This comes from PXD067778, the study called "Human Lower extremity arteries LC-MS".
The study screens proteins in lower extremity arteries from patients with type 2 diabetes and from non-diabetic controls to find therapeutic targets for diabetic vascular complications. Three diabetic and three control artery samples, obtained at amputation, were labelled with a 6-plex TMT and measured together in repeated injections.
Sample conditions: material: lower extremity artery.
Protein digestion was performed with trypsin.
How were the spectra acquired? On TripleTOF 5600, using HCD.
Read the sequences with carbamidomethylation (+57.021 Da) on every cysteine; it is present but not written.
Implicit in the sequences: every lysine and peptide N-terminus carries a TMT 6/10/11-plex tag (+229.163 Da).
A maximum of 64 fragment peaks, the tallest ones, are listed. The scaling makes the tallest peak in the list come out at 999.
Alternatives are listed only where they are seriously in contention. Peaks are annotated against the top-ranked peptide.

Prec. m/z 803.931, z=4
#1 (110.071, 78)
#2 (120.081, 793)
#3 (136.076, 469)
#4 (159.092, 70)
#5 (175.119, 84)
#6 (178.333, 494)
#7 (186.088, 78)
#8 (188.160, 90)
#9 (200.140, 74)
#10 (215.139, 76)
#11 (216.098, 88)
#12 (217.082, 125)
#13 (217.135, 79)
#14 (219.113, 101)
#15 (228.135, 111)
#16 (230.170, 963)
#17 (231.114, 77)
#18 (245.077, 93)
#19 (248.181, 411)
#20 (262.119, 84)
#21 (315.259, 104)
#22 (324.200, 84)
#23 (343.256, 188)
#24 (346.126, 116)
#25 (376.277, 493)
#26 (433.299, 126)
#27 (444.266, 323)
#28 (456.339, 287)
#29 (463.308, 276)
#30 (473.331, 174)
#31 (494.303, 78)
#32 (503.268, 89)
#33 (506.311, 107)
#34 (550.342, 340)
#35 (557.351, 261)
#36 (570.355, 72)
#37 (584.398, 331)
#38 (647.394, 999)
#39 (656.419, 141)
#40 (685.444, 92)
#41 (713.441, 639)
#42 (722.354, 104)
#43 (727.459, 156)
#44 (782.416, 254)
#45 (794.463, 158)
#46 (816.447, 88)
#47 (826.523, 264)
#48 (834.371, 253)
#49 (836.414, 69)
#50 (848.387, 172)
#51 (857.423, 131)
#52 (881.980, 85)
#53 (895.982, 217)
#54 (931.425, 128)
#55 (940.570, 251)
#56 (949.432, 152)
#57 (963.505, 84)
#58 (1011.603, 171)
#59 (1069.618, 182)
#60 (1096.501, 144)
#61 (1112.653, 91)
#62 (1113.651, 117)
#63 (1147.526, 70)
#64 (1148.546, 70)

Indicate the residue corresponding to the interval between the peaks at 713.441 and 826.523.
Observed difference: 113.082. Matching residue: leucine or isoleucine (L/I). Residue mass: 113.084.

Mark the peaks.
376.277 -> y1 +K; 463.308 -> y2 +S; 550.342 -> y3 +S; 647.394 -> y4 +P; 324.200 -> y4 2+; 794.463 -> y5 +F; 343.256 -> b1 +L; 456.339 -> b2 +L; 584.398 -> b3 +Q; 713.441 -> b4 +E; 826.523 -> b5 +L; 940.570 -> b6 +N; 1011.603 -> b7 +A; 1112.653 -> b8 +T; 315.259 -> a1; 685.444 -> a4; 186.088 -> int. NA; 200.140 -> int. LN-CO; 215.139 -> int. IT; 216.098 -> int. SQ; 217.082 -> int. TD; 228.135 -> int. LN; 245.077 -> int. DE; 262.119 -> int. FN; 346.126 -> int. TDE; 120.081 -> imm. F; 230.170 -> cleaved tag; 1113.651 -> b8 13C

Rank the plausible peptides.
1. LLQELNATQFNITDEIMSQFPSSK	0.99

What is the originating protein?
Transforming growth factor beta-1-induced transcript 1 protein (TGFB1I1, O43294), residues 96 to 119.